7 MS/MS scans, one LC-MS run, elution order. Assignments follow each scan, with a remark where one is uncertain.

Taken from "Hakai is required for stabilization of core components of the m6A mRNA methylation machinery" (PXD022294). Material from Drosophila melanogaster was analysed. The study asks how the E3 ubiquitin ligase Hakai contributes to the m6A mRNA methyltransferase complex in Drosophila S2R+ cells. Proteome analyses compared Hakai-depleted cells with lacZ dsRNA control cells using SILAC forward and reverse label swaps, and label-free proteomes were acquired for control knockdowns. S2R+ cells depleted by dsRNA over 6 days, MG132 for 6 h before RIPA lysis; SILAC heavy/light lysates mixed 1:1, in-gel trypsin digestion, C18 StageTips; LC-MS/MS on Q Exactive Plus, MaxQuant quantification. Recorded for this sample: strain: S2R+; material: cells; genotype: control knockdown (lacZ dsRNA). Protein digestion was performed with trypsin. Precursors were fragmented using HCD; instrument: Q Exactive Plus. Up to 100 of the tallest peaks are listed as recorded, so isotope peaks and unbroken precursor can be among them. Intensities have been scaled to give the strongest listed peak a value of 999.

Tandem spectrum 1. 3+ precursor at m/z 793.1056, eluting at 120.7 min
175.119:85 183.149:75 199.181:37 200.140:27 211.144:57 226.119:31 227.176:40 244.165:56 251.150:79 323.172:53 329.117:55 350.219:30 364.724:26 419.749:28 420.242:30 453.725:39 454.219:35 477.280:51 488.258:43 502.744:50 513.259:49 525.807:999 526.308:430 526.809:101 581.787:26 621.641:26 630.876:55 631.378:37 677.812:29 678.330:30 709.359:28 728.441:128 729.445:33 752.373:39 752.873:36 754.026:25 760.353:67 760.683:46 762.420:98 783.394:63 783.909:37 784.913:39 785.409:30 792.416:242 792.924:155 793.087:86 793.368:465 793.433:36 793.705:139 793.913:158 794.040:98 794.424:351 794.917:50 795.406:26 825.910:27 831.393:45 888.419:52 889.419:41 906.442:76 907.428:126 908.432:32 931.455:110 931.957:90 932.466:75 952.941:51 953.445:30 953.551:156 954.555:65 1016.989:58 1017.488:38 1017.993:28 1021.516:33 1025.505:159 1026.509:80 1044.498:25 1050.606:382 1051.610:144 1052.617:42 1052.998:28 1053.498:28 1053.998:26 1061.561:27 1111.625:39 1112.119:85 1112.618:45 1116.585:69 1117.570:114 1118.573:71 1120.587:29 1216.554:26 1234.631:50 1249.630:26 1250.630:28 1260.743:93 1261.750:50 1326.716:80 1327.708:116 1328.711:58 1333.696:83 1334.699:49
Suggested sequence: GPPQQQQ(+0.98)AAPLPLPPQPAGSIKR, probability 25%; alternatively GPPQQ(+0.98)QQAAPLPLPPQPAGSIKR, probability 20%; alternatively GPPQQQ(+0.98)QAAPLPLPPQPAGSIKR, probability 20%; alternatively GPPQ(+0.98)QQQAAPLPLPPQPAGSIKR, probability 20%
Localization is not certain.
Explained peaks (first sequence):
175.119  y1
183.149  PL-CO internal
200.140  y3-NH3++
211.144  PL internal
226.119  PQ internal
323.172  PPQ internal
364.724  y7++
419.749  y8-H2O++
420.242  y8-NH3++
477.280  y9++
525.807  y10++
526.308  y10++ isotope
526.809  y10++ 2nd isotope
630.876  y12++
631.378  y12++ isotope
728.441  y7
729.445  y7 isotope
907.428  b9
908.432  b9 isotope
953.551  y9
954.555  y9 isotope
1050.606  y10
1051.610  y10 isotope
1052.617  y10 2nd isotope
1112.119  y21++
1112.618  y21++ isotope
1117.570  b11
1118.573  b11 isotope
1260.743  y12
1261.750  y12 isotope
1327.708  b13
1328.711  b13 isotope

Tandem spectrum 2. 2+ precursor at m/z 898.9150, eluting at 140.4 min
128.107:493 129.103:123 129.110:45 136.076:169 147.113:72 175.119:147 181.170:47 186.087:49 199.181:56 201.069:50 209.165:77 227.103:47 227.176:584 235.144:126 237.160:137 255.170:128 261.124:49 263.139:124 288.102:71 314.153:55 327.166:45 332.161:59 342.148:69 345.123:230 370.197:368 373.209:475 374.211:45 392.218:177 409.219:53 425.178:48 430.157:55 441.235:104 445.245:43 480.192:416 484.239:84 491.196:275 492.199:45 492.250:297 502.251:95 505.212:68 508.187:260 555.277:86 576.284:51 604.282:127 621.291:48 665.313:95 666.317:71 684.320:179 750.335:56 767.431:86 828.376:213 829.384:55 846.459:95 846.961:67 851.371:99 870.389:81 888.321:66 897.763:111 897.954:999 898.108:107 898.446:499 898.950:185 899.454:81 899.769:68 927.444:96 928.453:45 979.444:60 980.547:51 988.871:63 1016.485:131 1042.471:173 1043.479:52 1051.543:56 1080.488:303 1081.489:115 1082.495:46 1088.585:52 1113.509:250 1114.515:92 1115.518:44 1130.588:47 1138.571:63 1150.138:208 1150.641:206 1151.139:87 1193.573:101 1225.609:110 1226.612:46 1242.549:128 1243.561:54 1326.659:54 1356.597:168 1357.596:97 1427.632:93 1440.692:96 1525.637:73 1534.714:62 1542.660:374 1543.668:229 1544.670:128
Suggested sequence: (+42.01)-LVDANEADVYYEPEK, probability 80%; alternatively something unlisted, probability 20%
Explained peaks:
128.107  a1
129.103  y1-H2O
129.110  a1 isotope
136.076  immonium Y
147.113  y1
186.087  AN internal
227.103  EP internal
227.176  a2
235.144  VY-CO internal
237.160  b2-H2O
255.170  b2
263.139  VY internal
370.197  b3
373.209  y3
374.211  y3 isotope
430.157  DANE internal
441.235  b4
484.239  y4-H2O
502.251  y4
555.277  b5
665.313  y5
666.317  y5 isotope
684.320  b6
828.376  y6
829.384  y6 isotope
870.389  b8
927.444  y7
928.453  y7 isotope
1042.471  y8
1043.479  y8 isotope
1113.509  y9
1114.515  y9 isotope
1115.518  y9 2nd isotope
1242.549  y10
1243.561  y10 isotope
1356.597  y11
1357.596  y11 isotope
1427.632  y12
1525.637  y13-NH3
1542.660  y13
1543.668  y13 isotope
1544.670  y13 2nd isotope

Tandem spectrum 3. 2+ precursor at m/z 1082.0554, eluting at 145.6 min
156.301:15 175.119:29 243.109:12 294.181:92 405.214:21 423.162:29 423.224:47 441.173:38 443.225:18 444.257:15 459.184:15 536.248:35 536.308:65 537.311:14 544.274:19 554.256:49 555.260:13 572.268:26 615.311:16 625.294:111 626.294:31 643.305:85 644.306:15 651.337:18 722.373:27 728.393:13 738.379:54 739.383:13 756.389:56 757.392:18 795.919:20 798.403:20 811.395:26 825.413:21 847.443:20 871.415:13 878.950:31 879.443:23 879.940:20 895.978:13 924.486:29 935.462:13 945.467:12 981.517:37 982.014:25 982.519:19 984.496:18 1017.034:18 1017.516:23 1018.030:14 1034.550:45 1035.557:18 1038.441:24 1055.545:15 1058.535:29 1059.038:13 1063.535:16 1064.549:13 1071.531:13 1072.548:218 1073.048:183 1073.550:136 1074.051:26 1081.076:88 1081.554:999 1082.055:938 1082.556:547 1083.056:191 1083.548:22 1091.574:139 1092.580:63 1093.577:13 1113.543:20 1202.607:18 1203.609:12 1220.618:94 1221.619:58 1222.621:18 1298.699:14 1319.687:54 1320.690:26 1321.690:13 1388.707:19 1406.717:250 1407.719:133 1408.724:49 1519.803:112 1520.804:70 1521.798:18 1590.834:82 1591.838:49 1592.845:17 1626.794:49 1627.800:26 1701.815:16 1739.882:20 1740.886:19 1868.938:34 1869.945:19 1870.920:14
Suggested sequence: EAGGGSLAISVEGPSKADIEFK selected as M+1, probability 99%
PTMs: none
Order taken from the database: P14-K16, F21-K22
Explained peaks:
243.109  AGGG internal
294.181  y2
405.214  y3-H2O
423.224  y3
441.173  b6-H2O
459.184  b6
536.308  y4
537.311  y4 isotope
544.274  a7
554.256  b7-H2O
555.260  b7-H2O isotope
572.268  b7
615.311  a8
625.294  b8-H2O
626.294  b8-H2O isotope
643.305  b8
644.306  b8 isotope
651.337  y5
722.373  y6
728.393  a9
738.379  b9-H2O
739.383  b9-H2O isotope
756.389  b9
757.392  b9 isotope
795.919  y15++
825.413  b10-H2O
895.978  y17++
924.486  y18++
981.517  y20++
982.014  y20++ isotope
982.519  y20++ 2nd isotope
1017.034  y21++
1034.550  y9
1035.557  y9 isotope
1071.531  b12
1072.548  precursor-H2O++
1073.048  precursor-H2O++ isotope
1073.550  precursor-H2O++ 2nd isotope
1074.051  precursor-H2O++ 3rd isotope
1081.554  precursor++
1082.055  precursor++ isotope
1082.556  precursor++ 2nd isotope
1083.056  precursor++ 3rd isotope
1091.574  y10
1092.580  y10 isotope
1093.577  y10 2nd isotope
1202.607  y11-H2O
1203.609  y11-H2O isotope
1220.618  y11
1221.619  y11 isotope
1222.621  y11 2nd isotope
1319.687  y12
1320.690  y12 isotope
1321.690  y12 2nd isotope
1388.707  y13-H2O
1406.717  y13
1407.719  y13 isotope
1408.724  y13 2nd isotope
1519.803  y14
1520.804  y14 isotope
1521.798  y14 2nd isotope
1590.834  y15
1591.838  y15 isotope
1592.845  y15 2nd isotope
1626.794  b18
1627.800  b18 isotope
1739.882  b19
1740.886  b19 isotope
1868.938  b20
1869.945  b20 isotope

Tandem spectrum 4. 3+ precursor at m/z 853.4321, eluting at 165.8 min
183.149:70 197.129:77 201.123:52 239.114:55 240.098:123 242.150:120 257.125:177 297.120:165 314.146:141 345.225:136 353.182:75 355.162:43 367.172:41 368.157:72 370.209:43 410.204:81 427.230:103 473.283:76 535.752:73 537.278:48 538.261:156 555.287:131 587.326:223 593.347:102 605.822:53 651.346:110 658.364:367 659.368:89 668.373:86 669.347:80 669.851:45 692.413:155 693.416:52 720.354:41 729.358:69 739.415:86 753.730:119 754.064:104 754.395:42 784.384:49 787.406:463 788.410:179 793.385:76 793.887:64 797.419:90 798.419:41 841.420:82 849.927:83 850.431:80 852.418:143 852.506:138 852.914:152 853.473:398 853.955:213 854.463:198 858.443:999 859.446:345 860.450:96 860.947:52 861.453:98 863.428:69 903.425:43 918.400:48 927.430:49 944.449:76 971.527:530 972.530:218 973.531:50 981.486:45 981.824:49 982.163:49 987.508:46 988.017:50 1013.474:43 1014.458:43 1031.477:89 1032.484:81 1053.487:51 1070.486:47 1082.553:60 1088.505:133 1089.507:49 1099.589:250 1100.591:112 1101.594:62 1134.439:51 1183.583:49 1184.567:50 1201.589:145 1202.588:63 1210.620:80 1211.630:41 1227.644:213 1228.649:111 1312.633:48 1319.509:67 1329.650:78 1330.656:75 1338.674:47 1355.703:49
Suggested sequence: QGQLQLEM(+15.99)SGLQQQLAEANQGLR selected as M+2, probability 90%; alternatively QQGLQLEM(+15.99)SGLQQQLAEANQGLR selected as M+2, probability 5%
These differ by one swap of neighbours.
PTMs: oxidation on M8
Order taken from the database: Q1-Q3, G21-R23
Explained peaks (first sequence):
242.150  QL internal
257.125  QQ internal
297.120  b3-NH3
314.146  b3
345.225  y3
370.209  QLQ internal
410.204  b4-NH3
427.230  b4
473.283  y4
537.278  b5-H2O
538.261  b5-NH3
555.287  b5
587.326  y5
651.346  b6-NH3
658.364  y6
659.368  y6 isotope
668.373  b6
669.347  y12-H2O++
669.851  y12-H2O++ isotope
787.406  y7
788.410  y7 isotope
797.419  b7
798.419  b7 isotope
841.420  y8-NH3
858.443  y8
859.446  y8 isotope
860.450  y8 2nd isotope
861.453  y8 3rd isotope
927.430  b8-NH3
944.449  b8
971.527  y9
972.530  y9 isotope
973.531  y9 2nd isotope
1013.474  b9-H2O
1014.458  b9-NH3
1031.477  b9
1032.484  b9 isotope
1070.486  b10-H2O
1082.553  y10-NH3
1088.505  b10
1089.507  b10 isotope
1099.589  y10
1100.591  y10 isotope
1101.594  y10 2nd isotope
1183.583  b11-H2O
1184.567  b11-NH3
1201.589  b11
1202.588  b11 isotope
1210.620  y11-NH3
1211.630  y11-NH3 isotope
1227.644  y11
1228.649  y11 isotope
1329.650  b12
1330.656  b12 isotope
1338.674  y12-NH3
1355.703  y12

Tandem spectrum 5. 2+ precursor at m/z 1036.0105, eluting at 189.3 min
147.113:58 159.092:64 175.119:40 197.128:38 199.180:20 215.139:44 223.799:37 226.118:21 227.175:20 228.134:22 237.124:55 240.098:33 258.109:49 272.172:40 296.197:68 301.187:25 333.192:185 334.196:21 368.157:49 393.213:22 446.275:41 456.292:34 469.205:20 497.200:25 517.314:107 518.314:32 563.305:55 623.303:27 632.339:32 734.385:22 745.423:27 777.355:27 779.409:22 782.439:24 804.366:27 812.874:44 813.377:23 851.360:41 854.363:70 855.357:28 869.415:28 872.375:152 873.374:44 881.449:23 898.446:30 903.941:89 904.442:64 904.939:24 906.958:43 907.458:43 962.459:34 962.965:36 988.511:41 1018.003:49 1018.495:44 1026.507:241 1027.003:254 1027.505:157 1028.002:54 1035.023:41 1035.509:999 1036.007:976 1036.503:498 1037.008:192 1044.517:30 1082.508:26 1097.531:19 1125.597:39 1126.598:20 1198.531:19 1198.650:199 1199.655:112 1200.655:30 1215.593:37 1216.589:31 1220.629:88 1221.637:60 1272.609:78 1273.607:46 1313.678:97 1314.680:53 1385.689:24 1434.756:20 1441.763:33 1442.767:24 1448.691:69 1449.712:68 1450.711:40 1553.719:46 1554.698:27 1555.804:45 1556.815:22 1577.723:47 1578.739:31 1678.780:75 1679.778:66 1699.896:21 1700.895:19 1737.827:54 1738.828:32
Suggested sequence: EQQENKDPLNELDALWK selected as M+1, probability 99%
PTMs: none
Order taken from the database: E1-Q2, Q3-E4, P8-L9, N10-E11
Explained peaks:
147.113  y1
159.092  immonium W
228.134  LN internal
240.098  b2-H2O
258.109  b2
333.192  y2
334.196  y2 isotope
368.157  b3-H2O
446.275  y3
497.200  b4-H2O
517.314  y4
518.314  y4 isotope
632.339  y5
745.423  y6
777.355  b13++
804.366  b14-NH3++
812.874  b14++
813.377  b14++ isotope
854.363  b7-H2O
869.415  b15++
872.375  b7
873.374  b7 isotope
898.446  y15-NH3++
906.958  y15++
907.458  y15++ isotope
962.459  b16++
962.965  b16++ isotope
988.511  y8
1026.507  precursor-H2O++
1027.003  precursor-H2O++ isotope
1027.505  precursor-H2O++ 2nd isotope
1028.002  precursor-H2O++ 3rd isotope
1035.509  precursor++
1036.007  precursor++ isotope
1036.503  precursor++ 2nd isotope
1037.008  precursor++ 3rd isotope
1082.508  b9
1198.650  y10
1199.655  y10 isotope
1200.655  y10 2nd isotope
1313.678  y11
1314.680  y11 isotope
1441.763  y12
1442.767  y12 isotope
1553.719  b13
1555.804  y13
1556.815  y13 isotope
1737.827  b15
1738.828  b15 isotope

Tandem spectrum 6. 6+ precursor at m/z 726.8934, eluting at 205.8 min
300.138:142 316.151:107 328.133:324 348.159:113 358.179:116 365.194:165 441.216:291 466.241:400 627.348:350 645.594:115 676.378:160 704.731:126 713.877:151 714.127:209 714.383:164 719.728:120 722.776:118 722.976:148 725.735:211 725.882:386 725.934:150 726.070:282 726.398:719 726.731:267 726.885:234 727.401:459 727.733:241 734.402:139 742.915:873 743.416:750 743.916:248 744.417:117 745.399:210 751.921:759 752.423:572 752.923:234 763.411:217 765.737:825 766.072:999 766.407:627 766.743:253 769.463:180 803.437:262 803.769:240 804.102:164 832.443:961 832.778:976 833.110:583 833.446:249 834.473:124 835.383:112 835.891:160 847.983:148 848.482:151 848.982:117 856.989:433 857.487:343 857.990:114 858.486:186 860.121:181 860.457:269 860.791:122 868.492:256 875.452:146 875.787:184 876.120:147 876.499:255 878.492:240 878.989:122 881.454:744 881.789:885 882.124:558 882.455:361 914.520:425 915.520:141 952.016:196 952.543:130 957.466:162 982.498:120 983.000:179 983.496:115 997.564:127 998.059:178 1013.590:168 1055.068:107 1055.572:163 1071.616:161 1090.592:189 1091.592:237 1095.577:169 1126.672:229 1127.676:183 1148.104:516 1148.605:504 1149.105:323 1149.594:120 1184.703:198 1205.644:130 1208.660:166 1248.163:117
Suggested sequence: NLHTPLSITNKPVSPIM(+15.99)SIDADTLIRQEAADKNSFFLIK selected as M+2, probability 99%
PTMs: oxidation on M17
Order taken from the database: N1-H3, P5-L6, T9-N10, K11-S14, P15-I16, T23-E28, A29-K32, N33-K39
Explained peaks:
316.151  SID internal
348.159  IM(+15.99)S internal
358.179  PIM(+15.99) internal
365.194  b3
466.241  b4
627.348  y11++
676.378  b6
742.915  b14-H2O++
743.416  b14-H2O++ isotope
743.916  b14-H2O++ 2nd isotope
744.417  b14-H2O++ 3rd isotope
745.399  b7-H2O
751.921  b14++
752.423  b14++ isotope
752.923  b14++ 2nd isotope
763.411  b7
765.737  y20+++
766.072  y20+++ isotope
766.407  y20+++ 2nd isotope
766.743  y20+++ 3rd isotope
803.437  y21+++
803.769  y21+++ isotope
804.102  y21+++ 2nd isotope
832.443  y22+++
832.778  y22+++ isotope
833.110  y22+++ 2nd isotope
833.446  y22+++ 3rd isotope
847.983  b16-H2O++
848.482  b16-H2O++ isotope
848.982  b16-H2O++ 2nd isotope
856.989  b16++
857.487  b16++ isotope
857.990  b16++ 2nd isotope
858.486  b16++ 3rd isotope
868.492  y7
876.499  b8
881.454  y23+++
881.789  y23+++ isotope
882.124  y23+++ 2nd isotope
882.455  y23+++ 3rd isotope
997.564  y17++
998.059  y17++ isotope
1055.068  y18++
1055.572  y18++ isotope
1090.592  y19++
1091.592  b10
1148.104  y20++
1148.605  y20++ isotope
1149.105  y20++ 2nd isotope
1248.163  y22++

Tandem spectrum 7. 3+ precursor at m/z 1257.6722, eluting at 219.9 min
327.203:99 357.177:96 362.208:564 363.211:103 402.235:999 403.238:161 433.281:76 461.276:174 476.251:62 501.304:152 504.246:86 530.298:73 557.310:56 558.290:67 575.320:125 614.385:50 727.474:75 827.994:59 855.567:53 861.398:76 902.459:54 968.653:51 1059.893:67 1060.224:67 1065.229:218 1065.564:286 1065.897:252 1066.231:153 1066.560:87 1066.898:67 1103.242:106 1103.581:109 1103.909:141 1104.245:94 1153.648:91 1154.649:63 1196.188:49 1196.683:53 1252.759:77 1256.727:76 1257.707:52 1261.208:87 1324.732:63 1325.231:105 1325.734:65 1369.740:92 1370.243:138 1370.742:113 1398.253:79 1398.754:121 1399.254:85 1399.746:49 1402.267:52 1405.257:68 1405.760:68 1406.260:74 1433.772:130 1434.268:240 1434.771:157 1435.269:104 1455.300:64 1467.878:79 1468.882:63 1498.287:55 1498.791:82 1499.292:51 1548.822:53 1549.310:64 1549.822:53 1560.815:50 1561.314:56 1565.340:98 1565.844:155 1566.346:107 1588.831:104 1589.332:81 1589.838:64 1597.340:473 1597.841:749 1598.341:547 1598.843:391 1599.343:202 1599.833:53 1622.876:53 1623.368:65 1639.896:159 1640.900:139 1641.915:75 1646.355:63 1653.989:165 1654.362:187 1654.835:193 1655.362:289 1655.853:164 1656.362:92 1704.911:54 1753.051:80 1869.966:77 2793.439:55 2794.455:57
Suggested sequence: TFLVNPTEAM(+15.99)QENYTFLVSVQEEILKLLVPGTK selected as M+3, probability 99%
PTMs: oxidation on M10
Order taken from the database: T1-L3, Q11-E12, N13-L17, S19-V20, Q21-I24, P30-K33
Explained peaks:
327.203  LVN internal
357.177  VQE internal
362.208  b3
363.211  b3 isotope
402.235  y4
403.238  y4 isotope
433.281  a4
461.276  b4
501.304  y5
557.310  b5-H2O
558.290  b5-NH3
575.320  b5
614.385  y6
727.474  y7
855.567  y8
902.459  b8
968.653  y9
1196.188  y21++
1196.683  y21++ isotope
1324.732  y23++
1325.231  y23++ isotope
1325.734  y23++ 2nd isotope
1398.253  y24++
1398.754  y24++ isotope
1399.254  y24++ 2nd isotope
1399.746  y24++ 3rd isotope
1433.772  y25++
1434.268  y25++ isotope
1434.771  y25++ 2nd isotope
1435.269  y25++ 3rd isotope
1467.878  y13
1468.882  y13 isotope
1498.287  y26++
1498.791  y26++ isotope
1499.292  y26++ 2nd isotope
1548.822  y27++
1565.340  y28-CH4SO++
1565.844  y28-CH4SO++ isotope
1566.346  y28-CH4SO++ 2nd isotope
1588.831  y28-NH3++
1589.332  y28-NH3++ isotope
1589.838  y28-NH3++ 2nd isotope
1597.340  y28++
1597.841  y28++ isotope
1598.341  y28++ 2nd isotope
1598.843  y28++ 3rd isotope
1653.989  y15
1654.362  y29++
1753.051  y16